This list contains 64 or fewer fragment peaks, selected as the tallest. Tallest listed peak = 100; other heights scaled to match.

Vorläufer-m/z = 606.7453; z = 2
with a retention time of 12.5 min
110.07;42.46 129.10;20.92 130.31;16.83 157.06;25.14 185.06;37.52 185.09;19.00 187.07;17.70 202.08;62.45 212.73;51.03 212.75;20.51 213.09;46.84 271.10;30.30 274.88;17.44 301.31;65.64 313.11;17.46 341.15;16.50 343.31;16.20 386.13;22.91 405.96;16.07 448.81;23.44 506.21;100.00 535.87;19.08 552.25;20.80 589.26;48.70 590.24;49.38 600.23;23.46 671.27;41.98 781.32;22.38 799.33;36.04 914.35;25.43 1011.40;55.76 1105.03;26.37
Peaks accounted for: y(2) = 271.10; y(3) = 386.13; y(5) = 600.23; y(6) = 671.27; y(7) = 799.33; y(8) = 914.35; y(9) = 1011.40; y(9)(2+) = 506.21; b(2) = 202.08; y(7)-H2O = 781.32; b(2)-NH3 = 185.06; int PD-CO = 185.09; int AD = 187.07; int PD = 213.09; int PDQ = 341.15; imm H = 110.07
First choice: SNPDQADVDHD (confident, 99%)
Modified residues: none
Molecular formula: C47H69N15O23
Theoretical neutral mass: 1211.4691 Da
Share of listed intensity explained: 57%
Backbone bonds with an ion: 7 of 10
From protein: Cartilage oligomeric matrix protein (COMP, P49747)
Position in protein: 414-424
Observed mass: 1211.476 Da
Peptide ends: one end was not made by the enzyme
Residues whose order the peaks leave open: S1-N2, D7-V8, H10-D11

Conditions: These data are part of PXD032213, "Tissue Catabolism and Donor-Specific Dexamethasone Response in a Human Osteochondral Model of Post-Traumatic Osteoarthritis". Taxonomy: Homo sapiens. Sample conditions: material: explant culture medium; clinical group: normal (Collins grade 0-1); treatment: no treatment; time: pooled medium days 3-21; medium: low-glucose phenol red-free DMEM. The proteins were cleaved with trypsin. Instrument used: Q Exactive HF-X. Fragmentation used: HCD.